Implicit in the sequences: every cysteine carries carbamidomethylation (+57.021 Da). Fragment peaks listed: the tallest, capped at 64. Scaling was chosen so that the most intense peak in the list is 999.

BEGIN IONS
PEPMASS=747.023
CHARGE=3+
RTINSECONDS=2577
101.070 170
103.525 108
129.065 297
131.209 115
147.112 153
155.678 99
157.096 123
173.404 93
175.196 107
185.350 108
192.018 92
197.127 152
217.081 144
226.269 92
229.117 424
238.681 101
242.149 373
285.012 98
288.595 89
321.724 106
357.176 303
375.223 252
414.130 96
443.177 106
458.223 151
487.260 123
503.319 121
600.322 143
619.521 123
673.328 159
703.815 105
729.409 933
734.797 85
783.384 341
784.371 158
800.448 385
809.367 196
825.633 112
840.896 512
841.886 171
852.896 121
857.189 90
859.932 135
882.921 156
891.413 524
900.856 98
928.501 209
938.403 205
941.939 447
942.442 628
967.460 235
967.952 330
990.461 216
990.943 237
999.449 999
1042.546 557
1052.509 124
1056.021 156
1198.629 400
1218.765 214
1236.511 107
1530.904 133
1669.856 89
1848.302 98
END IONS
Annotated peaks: y1 +K (147.112), y3 +LD (375.223), y4 +K (503.319), y6 +PE (729.409), y7 +A (800.448), y8 +Q (928.501), y9 +N (1042.546), y11 +GV (1198.629), y12++ +M[Oxidation] (673.328), y14++ +GY (783.384), y15++ +D (840.896), y16++ +T (891.413), y17++ +T (941.939), y18++ +D (999.449), b2 +GA (129.065), b3 +L (242.149), b4 +D (357.176), b5 +T (458.223), y18-CH4SO++ (967.460), y18-H2O++ (990.461), y18-NH3++ (990.943), a2 (101.070), int. GV (157.096), int. DT (217.081), int. LD (229.117), y17++ 13C (942.442)
Candidates, best first: {"GALDTTDGYM[Oxidation]GVNQAPEKLDK": "99%"}
Modifications: oxidation on M10
Calculated monoisotopic mass: 2238.0474 Da
Intensity explained: 66%
Cleavages seen: 15 of 20
Species: Homo sapiens
Stretches of unproven order: G1-A2, G8-Y9, G11-V12, P16-E17, L19-D20

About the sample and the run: Sample source (organism): Homo sapiens. Protein cleavage by trypsin. Fragmentation type: HCD.